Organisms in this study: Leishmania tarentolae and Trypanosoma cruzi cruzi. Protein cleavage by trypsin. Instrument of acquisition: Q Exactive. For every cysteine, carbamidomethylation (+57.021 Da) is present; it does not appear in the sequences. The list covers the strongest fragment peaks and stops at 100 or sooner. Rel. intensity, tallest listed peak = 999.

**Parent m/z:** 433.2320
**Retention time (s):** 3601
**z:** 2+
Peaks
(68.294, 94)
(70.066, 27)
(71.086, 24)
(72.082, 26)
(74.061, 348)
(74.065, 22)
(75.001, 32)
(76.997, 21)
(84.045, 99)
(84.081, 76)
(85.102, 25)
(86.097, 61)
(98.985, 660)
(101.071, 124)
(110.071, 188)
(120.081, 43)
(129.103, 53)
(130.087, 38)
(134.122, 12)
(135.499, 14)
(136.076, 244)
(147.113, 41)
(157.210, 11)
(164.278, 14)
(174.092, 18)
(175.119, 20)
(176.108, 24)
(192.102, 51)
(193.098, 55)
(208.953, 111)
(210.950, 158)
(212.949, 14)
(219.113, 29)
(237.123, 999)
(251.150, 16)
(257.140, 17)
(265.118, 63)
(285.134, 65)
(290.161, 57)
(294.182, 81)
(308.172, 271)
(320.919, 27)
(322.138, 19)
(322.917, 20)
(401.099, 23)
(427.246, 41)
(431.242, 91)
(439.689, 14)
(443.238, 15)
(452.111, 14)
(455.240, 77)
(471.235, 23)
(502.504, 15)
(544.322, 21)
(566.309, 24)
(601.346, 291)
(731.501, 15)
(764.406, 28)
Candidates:
#1 TYGLHFK 0.99
Formula: C42H60N10O10
Share of listed intensity explained: 62%
Protein match: Uncharacterized protein (LtaPh_3421600, A0A640KXP7)
Protein positions: 42-48
Species: Leishmania tarentolae
Precursor neutral mass: 864.449 Da
Residues the ladder does not order: none
Peak annotations:
a1	74.06
immonium K-NH3	84.08
immonium L/I	86.10
immonium H	110.07
immonium F	120.08
y1-H2O	129.10
y1-NH3	130.09
immonium Y	136.08
y1	147.11
a2	237.12
internal LH	251.15
internal HF-CO	257.14
b2	265.12
internal HF	285.13
y2	294.18
internal GLH	308.17
b3	322.14
y3	431.24
internal GLHF	455.24
internal YGLH	471.24
y4	544.32
y5	601.35
y6	764.41